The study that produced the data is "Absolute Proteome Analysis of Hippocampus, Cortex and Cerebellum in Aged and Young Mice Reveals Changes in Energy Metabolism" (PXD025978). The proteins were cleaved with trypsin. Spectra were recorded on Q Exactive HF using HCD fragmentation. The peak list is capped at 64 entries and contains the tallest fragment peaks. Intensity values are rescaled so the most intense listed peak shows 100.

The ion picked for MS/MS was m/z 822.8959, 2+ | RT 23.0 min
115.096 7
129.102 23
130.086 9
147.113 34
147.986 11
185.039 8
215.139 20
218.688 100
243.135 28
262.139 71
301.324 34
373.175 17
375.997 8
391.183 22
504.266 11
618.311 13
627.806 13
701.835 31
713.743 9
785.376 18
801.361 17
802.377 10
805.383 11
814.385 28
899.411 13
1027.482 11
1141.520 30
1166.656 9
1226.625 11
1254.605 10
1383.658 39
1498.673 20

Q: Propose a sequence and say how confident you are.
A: LEAAERDNQNLEDK (0.99)

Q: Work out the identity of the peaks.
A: 129.102 y1-H2O | 130.086 y1-NH3 | 147.113 y1 | 215.139 a2 | 243.135 b2 | 262.139 y2 | 373.175 y3-H2O | 391.183 y3 | 504.266 y4 | 618.311 y5 | 627.806 b11(2+) | 701.835 y12(2+) | 785.376 b7 | 814.385 precursor-NH3(2+) | 899.411 b8 | 1027.482 b9 | 1141.520 b10 | 1254.605 b11 | 1383.658 b12 | 1498.673 b13

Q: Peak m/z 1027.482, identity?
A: m/z 1027.482 corresponds to b9, i.e. the first 9 residues (LEAAERDNQ), charge 1+.

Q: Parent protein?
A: Homer protein homolog 2 (Homer2, Q9QWW1), residues 291 to 304.

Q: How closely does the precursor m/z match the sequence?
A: Computed m/z 822.8948, giving +1.3 ppm error.

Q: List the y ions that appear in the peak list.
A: y1, y2, y3, y4, y5 and y12.